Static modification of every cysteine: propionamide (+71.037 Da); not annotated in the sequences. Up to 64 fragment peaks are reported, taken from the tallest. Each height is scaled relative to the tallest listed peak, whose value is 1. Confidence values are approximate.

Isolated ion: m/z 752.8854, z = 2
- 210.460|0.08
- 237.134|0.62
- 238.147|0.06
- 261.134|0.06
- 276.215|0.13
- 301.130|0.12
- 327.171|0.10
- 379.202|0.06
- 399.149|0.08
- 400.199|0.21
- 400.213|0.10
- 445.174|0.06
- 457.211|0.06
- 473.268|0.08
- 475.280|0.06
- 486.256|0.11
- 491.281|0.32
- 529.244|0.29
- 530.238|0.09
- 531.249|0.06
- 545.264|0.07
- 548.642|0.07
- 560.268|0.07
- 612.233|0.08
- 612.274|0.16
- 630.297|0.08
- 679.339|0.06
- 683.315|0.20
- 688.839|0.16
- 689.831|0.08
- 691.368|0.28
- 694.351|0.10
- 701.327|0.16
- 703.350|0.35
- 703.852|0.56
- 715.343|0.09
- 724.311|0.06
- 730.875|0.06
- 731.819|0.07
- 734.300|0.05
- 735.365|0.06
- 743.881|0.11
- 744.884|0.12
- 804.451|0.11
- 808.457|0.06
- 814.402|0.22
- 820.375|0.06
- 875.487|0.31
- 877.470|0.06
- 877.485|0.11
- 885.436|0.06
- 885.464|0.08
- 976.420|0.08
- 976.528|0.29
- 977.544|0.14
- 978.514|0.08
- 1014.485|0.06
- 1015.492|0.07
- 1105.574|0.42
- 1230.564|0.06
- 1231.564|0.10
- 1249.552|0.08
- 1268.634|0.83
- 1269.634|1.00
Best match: VHYETALAESEKK (confidence 0.99)
Mods: none
Chemical formula: C66H105N17O23
Matched intensity: 70%
From protein: Dystonin (DST, Q03001)
Residues: 3902-3914
Taxon: Homo sapiens
Assigned peaks: 237.134 b2+ | 301.130 int HY | 400.199 b3+ | 473.268 y4-H2O+ | 491.281 y4+ | 529.244 b4+ | 612.274 b5-H2O+ | 630.297 b5+ | 683.315 b6-H2O+ | 691.368 y6+ | 694.351 y12-H2O++ | 701.327 b6+ | 703.350 y12++ | 703.852 y12++ isotope | 743.881 precursor-H2O++ | 804.451 y7+ | 814.402 b7+ | 875.487 y8+ | 885.436 b8+ | 976.528 y9+ | 1014.485 b9+ | 1015.492 b9+ isotope | 1105.574 y10+ | 1230.564 b11+ | 1268.634 y11+ | 1269.634 y11+ isotope

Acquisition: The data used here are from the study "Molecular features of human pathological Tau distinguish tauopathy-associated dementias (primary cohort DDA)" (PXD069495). Sample: Homo sapiens. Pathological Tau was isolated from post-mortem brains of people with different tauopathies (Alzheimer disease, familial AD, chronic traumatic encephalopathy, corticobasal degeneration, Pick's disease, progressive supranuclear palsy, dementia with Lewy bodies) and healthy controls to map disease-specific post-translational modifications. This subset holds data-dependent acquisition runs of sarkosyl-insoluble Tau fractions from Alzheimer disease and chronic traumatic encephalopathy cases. The sample: material: cerebral cortex; clinical group: Alzheimer disease; extract: sarkosyl-insoluble fraction. The protease used was trypsin. The instrument was timsTOF Pro.